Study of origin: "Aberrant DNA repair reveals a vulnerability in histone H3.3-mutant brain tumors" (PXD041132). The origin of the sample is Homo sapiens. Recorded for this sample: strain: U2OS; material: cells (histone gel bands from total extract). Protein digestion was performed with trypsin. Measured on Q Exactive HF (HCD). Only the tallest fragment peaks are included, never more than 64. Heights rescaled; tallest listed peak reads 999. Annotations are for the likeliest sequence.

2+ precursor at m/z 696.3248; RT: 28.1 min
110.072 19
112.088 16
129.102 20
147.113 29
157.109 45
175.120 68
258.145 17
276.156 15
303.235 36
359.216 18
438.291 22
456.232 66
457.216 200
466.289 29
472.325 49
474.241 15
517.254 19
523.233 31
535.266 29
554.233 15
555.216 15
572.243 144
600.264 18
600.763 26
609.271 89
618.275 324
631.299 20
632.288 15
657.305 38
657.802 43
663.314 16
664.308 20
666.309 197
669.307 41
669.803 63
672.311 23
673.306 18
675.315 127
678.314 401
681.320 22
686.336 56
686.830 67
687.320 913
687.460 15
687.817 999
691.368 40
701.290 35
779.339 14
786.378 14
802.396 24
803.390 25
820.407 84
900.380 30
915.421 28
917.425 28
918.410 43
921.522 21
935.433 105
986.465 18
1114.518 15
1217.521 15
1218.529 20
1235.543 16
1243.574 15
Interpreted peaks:
175.120 y1 +R
535.266 y4 +SSW
691.368 y5 +R
820.407 y6 +E
935.433 y7 +D
1235.543 y11
618.275 y11++
457.216 b5
572.243 b6 +D
701.290 b7 +E
1217.521 b11
609.271 b11++
157.109 y1-H2O
517.254 y4-H2O
802.396 y6-H2O
917.425 y7-H2O
918.410 y7-NH3
554.233 b6-H2O
555.216 b6-NH3
600.264 b11-H2O++
687.320 parent-H2O++
687.817 parent-NH3++
112.088 R-NH3 immonium
600.763 b11-H2O++ iso1
1218.529 b11 iso1
Top hit: RGGADDERSSWR (99%)
Mods: none | Monoisotopic mass: 1390.6338 Da | Precursor error: +0.9 ppm | Backbone bonds with an ion: 6 of 11 | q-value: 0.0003 | Source protein: Eukaryotic translation initiation factor 3 subunit A (EIF3A, Q14152) | Residues: 1050-1061 | Neutral mass: 1390.635 Da | Stretches of unproven order: G2-D5, S9-W11